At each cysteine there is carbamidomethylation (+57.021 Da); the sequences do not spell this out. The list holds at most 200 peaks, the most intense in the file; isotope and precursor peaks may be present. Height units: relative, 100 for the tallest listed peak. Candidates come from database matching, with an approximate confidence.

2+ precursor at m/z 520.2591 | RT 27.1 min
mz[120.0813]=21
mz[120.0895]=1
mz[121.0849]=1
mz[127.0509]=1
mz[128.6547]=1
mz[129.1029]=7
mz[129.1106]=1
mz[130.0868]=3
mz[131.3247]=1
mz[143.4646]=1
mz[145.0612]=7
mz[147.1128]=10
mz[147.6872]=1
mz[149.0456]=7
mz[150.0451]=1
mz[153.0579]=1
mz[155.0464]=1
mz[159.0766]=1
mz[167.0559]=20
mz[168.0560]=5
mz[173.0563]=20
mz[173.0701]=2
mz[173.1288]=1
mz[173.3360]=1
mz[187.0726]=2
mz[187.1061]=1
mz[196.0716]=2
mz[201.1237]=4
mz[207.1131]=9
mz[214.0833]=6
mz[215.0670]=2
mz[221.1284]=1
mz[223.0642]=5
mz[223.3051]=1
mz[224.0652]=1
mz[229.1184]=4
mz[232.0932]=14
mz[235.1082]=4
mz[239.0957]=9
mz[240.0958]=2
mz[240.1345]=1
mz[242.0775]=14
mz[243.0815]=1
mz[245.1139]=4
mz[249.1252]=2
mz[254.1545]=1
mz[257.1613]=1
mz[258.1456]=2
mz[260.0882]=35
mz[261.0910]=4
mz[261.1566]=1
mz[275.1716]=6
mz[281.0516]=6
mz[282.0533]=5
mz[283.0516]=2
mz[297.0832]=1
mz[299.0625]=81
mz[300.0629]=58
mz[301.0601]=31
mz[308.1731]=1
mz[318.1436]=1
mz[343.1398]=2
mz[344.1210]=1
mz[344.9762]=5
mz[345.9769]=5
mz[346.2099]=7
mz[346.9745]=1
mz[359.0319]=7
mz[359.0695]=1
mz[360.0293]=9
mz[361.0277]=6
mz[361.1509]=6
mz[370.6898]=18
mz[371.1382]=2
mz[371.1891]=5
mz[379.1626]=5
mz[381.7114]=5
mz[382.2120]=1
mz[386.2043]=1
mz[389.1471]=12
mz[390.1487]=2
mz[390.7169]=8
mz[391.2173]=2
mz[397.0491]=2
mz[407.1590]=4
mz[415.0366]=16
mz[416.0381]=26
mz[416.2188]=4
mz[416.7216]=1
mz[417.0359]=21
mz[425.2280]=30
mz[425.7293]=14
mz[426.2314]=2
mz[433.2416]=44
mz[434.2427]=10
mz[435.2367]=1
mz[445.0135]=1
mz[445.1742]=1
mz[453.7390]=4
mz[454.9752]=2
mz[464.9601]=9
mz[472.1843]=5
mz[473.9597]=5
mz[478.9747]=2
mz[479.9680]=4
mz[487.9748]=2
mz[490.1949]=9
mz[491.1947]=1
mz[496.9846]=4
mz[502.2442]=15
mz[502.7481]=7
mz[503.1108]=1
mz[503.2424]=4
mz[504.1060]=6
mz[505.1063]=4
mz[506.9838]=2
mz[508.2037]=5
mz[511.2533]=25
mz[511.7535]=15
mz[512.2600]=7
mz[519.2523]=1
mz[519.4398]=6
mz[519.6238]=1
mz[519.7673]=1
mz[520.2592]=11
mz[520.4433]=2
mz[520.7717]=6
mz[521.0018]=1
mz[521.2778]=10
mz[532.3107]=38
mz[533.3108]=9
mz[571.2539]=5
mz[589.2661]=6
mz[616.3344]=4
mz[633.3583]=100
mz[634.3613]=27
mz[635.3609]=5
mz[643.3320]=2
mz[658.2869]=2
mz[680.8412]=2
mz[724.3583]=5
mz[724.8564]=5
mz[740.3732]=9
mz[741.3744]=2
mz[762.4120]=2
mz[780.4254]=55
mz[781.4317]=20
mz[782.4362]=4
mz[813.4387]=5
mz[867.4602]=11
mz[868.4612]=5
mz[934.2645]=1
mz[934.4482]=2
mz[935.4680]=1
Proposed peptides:
#1 DGSFTVSAQK, 0.99
Chemical formula: C44H70N12O17
Monoisotopic mass: 1038.4982 Da
Mass error: +5.2 ppm
Matched intensity: 56%
Species: Homo sapiens
Measured neutral mass: 1038.504 Da
Stretches of unproven order: D1-G2
Interpreted peaks: 120.0813 imm(F), 121.0849 imm(F) 13C, 129.1029 y1-H2O, 130.0868 y1-NH3, 145.0612 a2, 147.1128 y1, 155.0464 b2-H2O, 159.0766 SA internal, 173.0563 b2, 173.1288 TV-CO internal, 187.1061 VS internal, 201.1237 TV internal, 207.1131 SF-CO internal, 221.1284 FT-CO internal, 232.0932 a3, 235.1082 SF internal, 242.0775 b3-H2O, 243.0815 b3-H2O 13C, 249.1252 FT internal, 257.1613 y2-H2O, 258.1456 y2-NH3, 260.0882 b3, 261.0910 b3 13C, 275.1716 y2, 346.2099 y3, 379.1626 a4, 381.7114 y7-H2O(2+), 382.2120 y7-H2O(2+) 13C, 386.2043 VSAQ internal, 389.1471 b4-H2O, 390.1487 b4-H2O 13C, 390.7169 y7(2+), 391.2173 y7(2+) 13C, 407.1590 b4, 416.2188 y4-NH3, 425.2280 y8-H2O(2+), 425.7293 y8-H2O(2+) 13C, 426.2314 y8-H2O(2+) 13C2, 433.2416 y4, 434.2427 y4 13C, 453.7390 y9-H2O(2+), 490.1949 b5-H2O, 491.1947 b5-H2O 13C, 508.2037 b5, 511.2533 precursor-H2O(2+), 511.7535 precursor-H2O(2+) 13C, 512.2600 precursor-H2O(2+) 13C2, 520.2592 precursor(2+), 532.3107 y5, 533.3108 y5 13C, 589.2661 b6-H2O, 616.3344 y6-NH3, 633.3583 y6, 634.3613 y6 13C, 635.3609 y6 13C2, 762.4120 y7-H2O, 780.4254 y7, 781.4317 y7 13C, 782.4362 y7 13C2, 867.4602 y8, 868.4612 y8 13C

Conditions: Derived from Homo sapiens. The proteins underwent trypsin digestion. Ions fragmented via HCD.